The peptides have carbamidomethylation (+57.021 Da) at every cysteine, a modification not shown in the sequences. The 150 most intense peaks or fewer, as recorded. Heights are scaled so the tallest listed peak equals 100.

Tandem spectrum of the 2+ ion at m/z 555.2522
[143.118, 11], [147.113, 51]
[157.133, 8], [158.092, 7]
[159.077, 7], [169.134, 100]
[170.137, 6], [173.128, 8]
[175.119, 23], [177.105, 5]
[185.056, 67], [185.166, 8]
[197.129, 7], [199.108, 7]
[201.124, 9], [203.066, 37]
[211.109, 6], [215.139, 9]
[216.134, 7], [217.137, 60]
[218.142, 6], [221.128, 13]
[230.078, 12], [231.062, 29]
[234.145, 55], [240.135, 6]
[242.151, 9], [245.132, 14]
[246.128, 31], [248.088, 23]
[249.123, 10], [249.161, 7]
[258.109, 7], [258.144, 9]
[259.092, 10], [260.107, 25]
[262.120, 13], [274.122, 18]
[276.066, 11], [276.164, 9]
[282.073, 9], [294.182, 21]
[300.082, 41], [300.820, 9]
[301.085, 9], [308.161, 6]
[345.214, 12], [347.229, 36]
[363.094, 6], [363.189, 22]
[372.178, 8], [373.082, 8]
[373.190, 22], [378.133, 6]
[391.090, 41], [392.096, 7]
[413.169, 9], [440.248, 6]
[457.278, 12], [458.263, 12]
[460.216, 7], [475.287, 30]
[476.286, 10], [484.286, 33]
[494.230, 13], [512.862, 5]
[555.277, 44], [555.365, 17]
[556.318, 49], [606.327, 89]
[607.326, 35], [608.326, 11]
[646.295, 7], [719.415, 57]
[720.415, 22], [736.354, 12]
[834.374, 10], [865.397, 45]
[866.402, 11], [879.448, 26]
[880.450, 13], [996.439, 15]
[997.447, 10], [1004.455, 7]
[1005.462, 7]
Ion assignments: 147.113 is y1, 203.066 is a2, 216.134 is y2-H2O, 231.062 is b2, 234.145 is y2, 347.229 is y3, 363.094 is a3, 373.082 is b3-H2O, 373.190 is int(LMQ), 391.090 is b3, 392.096 is b3+i, 457.278 is y4-H2O, 458.263 is y4-NH3, 475.287 is y4, 476.286 is y4+i, 606.327 is y5, 607.326 is y5+i, 608.326 is y5+2i, 719.415 is y6, 720.415 is y6+i, 879.448 is y7, 880.450 is y7+i
Hits:
#1 DDCLMQLSK 0.99
Molecular formula: C44H76N12O17S2 | Theoretical neutral mass: 1108.4893 Da | Bond coverage: 7 of 8
Probable second peptide in the scan: LMEEIMSEK [z=2] - 245.132 is b2, 363.189 is y3, 494.230 is y4, 736.354 is y6, 834.374 is b7, 865.397 is y7, 996.439 is y8

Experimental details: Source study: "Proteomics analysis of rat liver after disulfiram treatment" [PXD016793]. The sample was prepared from Rattus norvegicus. Experimental condition: strain: Sprague-Dawley; material: liver; treatment: none (standard diet alone); dose: 0 mg/kg body weight; medium: standard diet; time: 12 weeks. The enzyme used for digestion was trypsin. Mass spectrometer: Q Exactive. Fragmentation method: HCD.